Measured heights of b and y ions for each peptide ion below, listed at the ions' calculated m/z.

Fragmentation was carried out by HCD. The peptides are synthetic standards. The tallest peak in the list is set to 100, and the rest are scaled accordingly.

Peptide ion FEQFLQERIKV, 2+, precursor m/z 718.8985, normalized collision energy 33
246.181 22 y2
277.118 51 b2
359.265 4 y3
405.177 60 b3
443.279 2 y7^2+
515.366 22 y4
516.814 4 y8^2+
539.769 4 b8^2+
552.245 15 b4
580.843 10 y9^2+
596.311 2 b9^2+
644.409 35 y5
645.364 11 y10^2+
665.329 5 b5
772.468 82 y6
885.552 100 y7
1032.620 98 y8
1078.532 19 b8
1160.679 58 y9
1191.616 13 b9
1289.721 8 y10

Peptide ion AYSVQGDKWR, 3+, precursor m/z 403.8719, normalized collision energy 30
175.119 19 y1
235.108 12 b2
331.174 5 y5^2+
361.198 14 y2
395.204 26 y6^2+
444.738 16 y7^2+
488.254 58 y8^2+
489.293 33 y3
569.786 9 y9^2+
604.320 9 y4
661.342 79 y5
789.400 100 y6
888.469 9 y7

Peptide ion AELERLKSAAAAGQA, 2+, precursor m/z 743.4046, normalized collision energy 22
201.087 5 b2
218.114 6 y2
275.135 7 y3
346.172 11 y4
417.209 12 y5
488.246 11 y6
522.301 4 y11^2+
570.822 11 b11^2+
606.341 36 b12^2+
634.852 9 b13^2+
643.365 22 y13^2+
646.315 15 y8
698.881 100 b14^2+
707.886 8 y14^2+
774.410 6 y9
840.494 24 b7
927.526 5 b8
998.563 7 b9
1069.600 14 b10
1140.637 21 b11
1211.674 4 b12
1268.696 6 b13

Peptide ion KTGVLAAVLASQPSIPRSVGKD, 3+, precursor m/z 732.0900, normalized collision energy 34
134.045 2 y1
230.150 5 b2
262.140 5 y2
319.161 7 y3
321.203 6 b7^2+
370.737 14 b8^2+
379.711 6 y7^2+
386.240 9 b4
427.279 16 b9^2+
436.253 3 y8^2+
462.797 6 b10^2+
499.324 9 b5
505.262 3 y5
506.314 4 b11^2+
528.296 44 y10^2+
570.361 14 b6
635.841 1 y12^2+
641.398 39 b7
661.363 2 y6
671.360 2 y13^2+
727.902 1 y14^2+
740.466 74 b8
758.416 52 y7
848.473 2 y17^2+
853.551 27 b9
871.500 7 y8
924.588 15 b10
958.532 15 y9
1011.620 7 b11
1033.584 2 y21^2+
1055.584 100 y10
1139.678 4 b12
1183.643 2 y11
1270.675 6 y12
1341.712 2 y13

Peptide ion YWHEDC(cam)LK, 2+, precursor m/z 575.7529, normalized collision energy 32
147.113 17 y1
260.197 5 y2
350.150 14 b2
401.182 100 y6^2+
420.228 12 y3
487.209 12 b3
494.221 27 y7^2+
535.254 18 y4
616.251 2 b4
664.297 36 y5
731.278 4 b5
801.356 85 y6
891.309 7 b6
987.435 8 y7
1004.393 3 b7

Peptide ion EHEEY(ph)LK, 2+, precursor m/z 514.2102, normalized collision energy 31
147.113 100 y1
260.197 6 y2
267.109 34 b2
396.151 18 b3
449.689 19 y6^2+
632.269 5 y4
761.312 5 y5
881.308 73 b6